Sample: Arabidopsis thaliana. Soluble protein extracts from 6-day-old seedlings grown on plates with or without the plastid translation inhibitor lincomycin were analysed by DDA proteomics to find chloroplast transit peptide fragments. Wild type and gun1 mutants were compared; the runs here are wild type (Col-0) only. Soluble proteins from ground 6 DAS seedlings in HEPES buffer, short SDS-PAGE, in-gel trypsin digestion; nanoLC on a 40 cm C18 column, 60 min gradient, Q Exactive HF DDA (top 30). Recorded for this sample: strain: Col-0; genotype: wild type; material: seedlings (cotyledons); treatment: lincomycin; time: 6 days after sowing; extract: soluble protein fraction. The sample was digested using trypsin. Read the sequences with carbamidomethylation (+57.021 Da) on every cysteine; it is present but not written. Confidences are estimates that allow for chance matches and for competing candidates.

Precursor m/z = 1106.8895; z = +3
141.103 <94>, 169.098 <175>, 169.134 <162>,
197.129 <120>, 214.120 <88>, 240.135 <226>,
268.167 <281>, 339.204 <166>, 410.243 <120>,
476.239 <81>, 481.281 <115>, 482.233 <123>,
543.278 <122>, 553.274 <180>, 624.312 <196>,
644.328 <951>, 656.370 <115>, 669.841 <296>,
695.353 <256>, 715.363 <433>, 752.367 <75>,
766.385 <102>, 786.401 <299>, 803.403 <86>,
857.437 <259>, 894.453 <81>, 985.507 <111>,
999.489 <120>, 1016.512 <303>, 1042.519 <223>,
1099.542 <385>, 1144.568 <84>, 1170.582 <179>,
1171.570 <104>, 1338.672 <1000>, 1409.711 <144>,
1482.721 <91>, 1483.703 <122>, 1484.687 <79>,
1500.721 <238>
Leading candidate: NVTDLIM(ox)NVGAGGGGGAPVAAAAPAAGGGAAAAPAAEEK
Reliability: good
Formula: C139H228N42O50S
Calculated monoisotopic mass: 3317.6310 Da
Mass error: +4.7 ppm
Bond coverage: 18 of 38
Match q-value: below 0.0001
Species: Arabidopsis thaliana
Observed mass: 3317.647 Da
Peak annotations: y16+ = 1338.672 | y6+ = 644.328 | y7+ = 715.363 | y13+ = 1099.542 | b9+ = 1016.512 | y8+ = 786.401 | y16++ = 669.841 | int. APV = 268.167 | y9+ = 857.437 | b17+ = 1500.721 | int. AAP = 240.135 | y12+ = 1042.519 | y14+ = 1170.582 | int. AP = 169.098 | int. APVA = 339.204 | int. PV-CO = 169.134 | y17+ = 1409.711 | b17-NH3+ = 1483.703 | b5+ = 543.278 | int. PVAAA = 410.243 | int. PV = 197.129 | b9-NH3+ = 999.489 | b6+ = 656.370 | int. PVAAAA = 481.281 | y11+ = 985.507 | int. AP-CO = 141.103 | b17-H2O+ = 1482.721 | b2+ = 214.120 | b7+ = 803.403 | b11+ = 1144.568 | y4+ = 476.239